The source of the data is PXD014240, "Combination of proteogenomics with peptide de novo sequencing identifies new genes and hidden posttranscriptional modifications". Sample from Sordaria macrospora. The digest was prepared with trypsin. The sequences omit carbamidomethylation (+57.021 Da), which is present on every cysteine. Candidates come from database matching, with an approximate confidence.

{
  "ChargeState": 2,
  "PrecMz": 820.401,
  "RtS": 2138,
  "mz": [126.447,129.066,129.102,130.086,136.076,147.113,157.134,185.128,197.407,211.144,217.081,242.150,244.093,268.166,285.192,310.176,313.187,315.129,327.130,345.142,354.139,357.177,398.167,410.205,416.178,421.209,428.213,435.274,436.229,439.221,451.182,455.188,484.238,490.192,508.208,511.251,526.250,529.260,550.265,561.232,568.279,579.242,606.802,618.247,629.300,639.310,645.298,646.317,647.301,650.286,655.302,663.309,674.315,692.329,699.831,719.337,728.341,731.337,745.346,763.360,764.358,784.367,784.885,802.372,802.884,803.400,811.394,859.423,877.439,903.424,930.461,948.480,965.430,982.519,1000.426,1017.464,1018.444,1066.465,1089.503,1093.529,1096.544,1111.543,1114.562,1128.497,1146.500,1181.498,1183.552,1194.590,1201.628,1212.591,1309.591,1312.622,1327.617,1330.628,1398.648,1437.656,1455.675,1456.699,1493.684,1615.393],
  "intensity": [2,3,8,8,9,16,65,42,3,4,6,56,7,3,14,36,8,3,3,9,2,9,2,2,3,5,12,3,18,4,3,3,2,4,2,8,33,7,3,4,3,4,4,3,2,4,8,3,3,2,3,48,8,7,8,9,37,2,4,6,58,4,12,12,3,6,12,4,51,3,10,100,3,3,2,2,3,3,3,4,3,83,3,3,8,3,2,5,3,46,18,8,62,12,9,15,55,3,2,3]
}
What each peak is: 948.480 -> y8, 1111.543 -> y9, 157.134 -> a2, 1327.617 -> y11, 764.358 -> y6, 242.150 -> b3, 1455.675 -> y13, 877.439 -> y7, 663.309 -> y5, 1212.591 -> y10, 185.128 -> b2, 728.341 -> y13++, 310.176 -> y2, 526.250 -> y4, 147.113 -> y1, 1437.656 -> y13-H2O, 285.192 -> a4, 428.213 -> b5, 784.885 -> y14++, 1330.628 -> b13, 811.394 -> parent-H2O++, 930.461 -> y8-H2O, 719.337 -> y13-H2O++, 1398.648 -> y12, 357.177 -> int(LGAD), 136.076 -> imm Y, 345.142 -> int(GADT), 313.187 -> b4, 699.831 -> y12++, 130.086 -> y1-NH3, 511.251 -> b6-H2O, 129.102 -> y1-H2O, 674.315 -> b7-H2O, 1312.622 -> b13-H2O, 645.298 -> y5-H2O, 692.329 -> b7, 244.093 -> int(GAD), 529.260 -> b6, 763.360 -> b8, 217.081 -> int(DT), 421.209 -> y3-H2O, 1194.590 -> y10-H2O, 745.346 -> b8-H2O, 1093.529 -> y9-H2O, 606.802 -> y10++, 439.221 -> y3, 859.423 -> y7-H2O, 1114.562 -> b11, 451.182 -> int(ADTY), 455.188 -> int(THSE), 129.066 -> int(GA), 1096.544 -> b11-H2O, 655.302 -> y11-H2O++, 410.205 -> b5-H2O, 1493.684 -> b14, 354.139 -> int(HSE)
First choice: ALGADTYALTHSEYK
Match confidence: 99%
PTMs: none; Chemical formula: C73H110N18O25; Monoisotopic mass: 1638.7890 Da; Matched intensity: 86%; Cleavages seen: 14 of 14; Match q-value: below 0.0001; Source protein: alcohol dehydrogenase (NADP(+)) (SMACR_03462, A0A8S8ZXN4); Position in protein: 200-214; Taxon: Sordaria macrospora; Precursor neutral mass: 1638.787 Da